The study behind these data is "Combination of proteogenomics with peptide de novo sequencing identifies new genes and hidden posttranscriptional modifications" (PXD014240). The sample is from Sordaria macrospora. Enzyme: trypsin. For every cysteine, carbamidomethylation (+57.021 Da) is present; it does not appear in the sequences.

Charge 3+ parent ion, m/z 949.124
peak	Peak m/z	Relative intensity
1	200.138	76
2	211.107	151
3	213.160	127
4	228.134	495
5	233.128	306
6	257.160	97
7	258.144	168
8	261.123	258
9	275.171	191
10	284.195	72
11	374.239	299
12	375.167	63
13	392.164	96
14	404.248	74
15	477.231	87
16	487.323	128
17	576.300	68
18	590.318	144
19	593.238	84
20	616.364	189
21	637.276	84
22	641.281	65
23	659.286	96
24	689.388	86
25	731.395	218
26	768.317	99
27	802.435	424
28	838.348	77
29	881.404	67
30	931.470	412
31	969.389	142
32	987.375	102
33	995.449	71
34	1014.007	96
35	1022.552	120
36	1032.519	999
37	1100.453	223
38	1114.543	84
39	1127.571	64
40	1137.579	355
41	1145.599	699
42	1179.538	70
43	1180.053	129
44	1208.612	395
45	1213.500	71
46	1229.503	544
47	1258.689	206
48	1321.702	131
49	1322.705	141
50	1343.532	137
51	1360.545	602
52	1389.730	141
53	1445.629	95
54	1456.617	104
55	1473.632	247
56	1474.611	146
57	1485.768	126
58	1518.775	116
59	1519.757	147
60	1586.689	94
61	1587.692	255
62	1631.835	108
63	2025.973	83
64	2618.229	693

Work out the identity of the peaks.
275.17  y2 +QK
374.24  y3 +V
487.32  y4 +I
616.36  y5 +E
731.40  y6 +D
802.44  y7 +A
931.47  y8 +E
1032.52  y9 +T
1145.60  y10 +L
1258.69  y11 +I
1389.73  y12 +M
1518.78  y13 +E
1631.84  y14 +I
2025.97  y17 +PCH
1179.54  y20²⁺ +MSN
2618.23  y22 +PY
228.13  b2 +IN
1456.62  b12
1587.69  b13 +M
257.16  y2-H2O
258.14  y2-NH3
211.11  b2-NH3
200.14  a2
213.16  internal IV
233.13  internal PY-CO
261.12  internal PY
375.17  internal NPY
392.16  internal PYM
593.24  internal PYMSN
637.28  internal PCHIE
768.32  internal PCHIEM

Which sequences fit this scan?
INPYMSNPCHIEMILTEADEIVQK (99%)